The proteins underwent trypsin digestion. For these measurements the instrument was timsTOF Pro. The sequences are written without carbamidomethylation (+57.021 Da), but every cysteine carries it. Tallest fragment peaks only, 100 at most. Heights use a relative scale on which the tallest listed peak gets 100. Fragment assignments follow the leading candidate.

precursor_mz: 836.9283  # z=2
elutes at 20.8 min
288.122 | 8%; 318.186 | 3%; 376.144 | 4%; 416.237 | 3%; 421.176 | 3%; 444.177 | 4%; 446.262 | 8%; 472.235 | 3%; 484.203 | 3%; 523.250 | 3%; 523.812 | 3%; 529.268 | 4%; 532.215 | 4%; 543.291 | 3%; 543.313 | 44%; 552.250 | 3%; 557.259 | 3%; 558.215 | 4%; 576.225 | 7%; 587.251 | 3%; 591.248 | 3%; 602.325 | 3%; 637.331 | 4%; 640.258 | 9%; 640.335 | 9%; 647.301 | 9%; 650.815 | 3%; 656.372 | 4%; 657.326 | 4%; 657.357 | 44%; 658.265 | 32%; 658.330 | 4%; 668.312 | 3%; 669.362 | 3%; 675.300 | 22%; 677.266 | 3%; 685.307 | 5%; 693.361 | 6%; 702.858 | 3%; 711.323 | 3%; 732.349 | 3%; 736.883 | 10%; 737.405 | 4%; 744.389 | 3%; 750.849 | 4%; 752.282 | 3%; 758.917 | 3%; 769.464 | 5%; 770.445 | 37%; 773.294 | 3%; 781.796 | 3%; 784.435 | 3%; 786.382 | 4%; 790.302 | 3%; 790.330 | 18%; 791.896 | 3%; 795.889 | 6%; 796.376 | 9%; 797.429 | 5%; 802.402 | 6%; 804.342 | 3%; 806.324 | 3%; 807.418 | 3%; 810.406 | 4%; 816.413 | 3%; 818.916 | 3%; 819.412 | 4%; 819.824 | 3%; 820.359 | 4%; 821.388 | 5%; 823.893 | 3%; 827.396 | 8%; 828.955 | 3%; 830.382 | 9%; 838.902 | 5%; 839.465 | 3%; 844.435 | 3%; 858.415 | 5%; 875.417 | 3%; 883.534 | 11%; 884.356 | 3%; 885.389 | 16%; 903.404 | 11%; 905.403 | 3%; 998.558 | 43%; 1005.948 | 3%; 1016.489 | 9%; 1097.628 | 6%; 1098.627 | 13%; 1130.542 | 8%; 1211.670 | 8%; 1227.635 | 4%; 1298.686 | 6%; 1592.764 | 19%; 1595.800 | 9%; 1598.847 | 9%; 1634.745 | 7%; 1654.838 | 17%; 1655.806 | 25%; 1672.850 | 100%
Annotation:
  1672.850 prec
  657.357 y(6)
  543.313 y(5)
  998.558 y(9)
  770.445 y(7)
  658.265 b(7)-NH3
  675.300 b(7)
  790.330 b(8)
  885.389 b(9)-H2O
  903.404 b(9)
  883.534 y(8)
  736.883 y(14)++
  647.301 a(7)
  640.335 y(6)-NH3
  1016.489 b(10)
  446.262 y(4)
  1130.542 b(11)
  1211.670 y(11)
  288.122 b(3)
  576.225 b(6)
  1298.686 y(12)
  1097.628 y(10)
  693.361 y(13)++
  444.177 b(5)-H2O
  558.215 b(6)-H2O
  875.417 a(9)
  773.294 b(8)-NH3
Leading candidate: AESSSNVDIINPN[Deamidated]AIK (probable)
Mods: deamidation on N13
Elemental formula: C70H117N19O28
Precursor mass error: +6.3 ppm
Intensity explained: 58%
Observed mass: 1671.842 Da